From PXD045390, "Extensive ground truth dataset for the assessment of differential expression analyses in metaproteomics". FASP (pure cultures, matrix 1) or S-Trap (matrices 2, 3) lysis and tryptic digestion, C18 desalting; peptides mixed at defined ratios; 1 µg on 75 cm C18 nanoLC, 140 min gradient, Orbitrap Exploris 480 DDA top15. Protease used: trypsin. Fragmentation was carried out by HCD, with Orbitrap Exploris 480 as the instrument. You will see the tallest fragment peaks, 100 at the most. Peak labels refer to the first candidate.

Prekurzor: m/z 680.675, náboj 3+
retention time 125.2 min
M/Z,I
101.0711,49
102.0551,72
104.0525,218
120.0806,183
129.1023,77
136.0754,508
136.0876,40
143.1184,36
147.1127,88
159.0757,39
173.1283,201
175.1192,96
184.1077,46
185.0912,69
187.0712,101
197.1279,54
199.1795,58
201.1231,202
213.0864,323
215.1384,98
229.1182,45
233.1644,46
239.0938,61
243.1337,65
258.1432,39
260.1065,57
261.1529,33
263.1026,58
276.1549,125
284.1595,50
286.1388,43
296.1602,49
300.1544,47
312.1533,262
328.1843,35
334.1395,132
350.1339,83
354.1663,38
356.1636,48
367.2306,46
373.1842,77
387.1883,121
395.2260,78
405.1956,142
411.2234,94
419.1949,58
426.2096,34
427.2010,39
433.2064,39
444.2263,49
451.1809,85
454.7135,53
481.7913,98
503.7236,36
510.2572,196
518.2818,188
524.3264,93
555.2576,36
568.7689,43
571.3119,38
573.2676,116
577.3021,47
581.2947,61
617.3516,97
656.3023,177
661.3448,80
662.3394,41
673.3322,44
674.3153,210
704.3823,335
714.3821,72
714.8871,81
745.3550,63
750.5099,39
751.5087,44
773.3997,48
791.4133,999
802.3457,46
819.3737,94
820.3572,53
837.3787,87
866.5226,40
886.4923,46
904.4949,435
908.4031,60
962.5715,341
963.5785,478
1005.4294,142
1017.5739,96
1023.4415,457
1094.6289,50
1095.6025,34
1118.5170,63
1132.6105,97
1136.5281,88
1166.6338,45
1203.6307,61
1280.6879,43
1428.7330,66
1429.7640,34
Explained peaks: 147.11 = y1 +K | 276.15 = y2 +E | 405.20 = y3 +E | 518.28 = y4 +I | 617.35 = y5 +V | 704.38 = y6 +S | 791.41 = y7 +S | 904.49 = y8 +L | 1017.57 = y9 +L | 1132.61 = y10 +D | 1203.63 = y11 +A | 260.11 = b2 +QM | 373.18 = b3 +I | 444.23 = b4 +A | 573.27 = b5 +E | 674.32 = b6 +T | 837.38 = b7 +Y | 908.40 = b8 +A | 1023.44 = b9 +D | 1136.53 = b10 +L | 129.10 = y1-H2O | 258.14 = y2-H2O | 387.19 = y3-H2O | 773.40 = y7-H2O | 886.49 = y8-H2O | 356.16 = b3-NH3 | 426.21 = b4-H2O | 427.20 = b4-NH3 | 555.26 = b5-H2O | 656.30 = b6-H2O | 819.37 = b7-H2O | 820.36 = b7-NH3 | 1005.43 = b9-H2O | 1118.52 = b10-H2O | 101.07 = a1 | 159.08 = int(AD-CO) | 173.13 = int(LS-CO) | 187.07 = int(AD) | 201.12 = int(LS) | 215.14 = int(IE-CO) | 229.12 = int(DL) | 243.13 = int(IE) | 300.15 = int(ADL) | 350.13 = int(YAD) | 451.18 = int(TYAD) | 102.06 = imm(E) | 104.05 = imm(M) | 136.08 = imm(Y)
Peptide: QMIAETYADLLSSVIEEK
How sure: 0.99
Modified residues: none; Calculated mass: 2039.0133 Da; Bond coverage: 16 of 17